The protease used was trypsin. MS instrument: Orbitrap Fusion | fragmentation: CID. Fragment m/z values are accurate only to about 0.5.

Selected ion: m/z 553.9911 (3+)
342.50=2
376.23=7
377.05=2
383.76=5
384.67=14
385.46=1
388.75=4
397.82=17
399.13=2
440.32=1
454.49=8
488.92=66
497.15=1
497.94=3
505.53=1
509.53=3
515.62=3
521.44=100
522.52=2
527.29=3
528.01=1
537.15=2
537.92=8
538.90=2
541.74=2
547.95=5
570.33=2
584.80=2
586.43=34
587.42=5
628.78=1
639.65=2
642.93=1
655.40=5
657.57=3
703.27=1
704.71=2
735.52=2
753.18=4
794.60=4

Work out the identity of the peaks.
[(376.23, "y1"), (586.43, "y3"), (794.60, "b5"), (397.82, "b5++"), (454.49, "b6++"), (655.40, "y4-H3PO4"), (384.67, "y5-H3PO4++"), (488.92, "b7-H3PO4++"), (521.44, "precursor-H3PO4+++"), (377.05, "y1 isotope"), (587.42, "y3 isotope")]

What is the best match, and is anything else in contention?
(tmt)-VLQSHIS(ph)PLK(tmt)
Posterior probability: 99%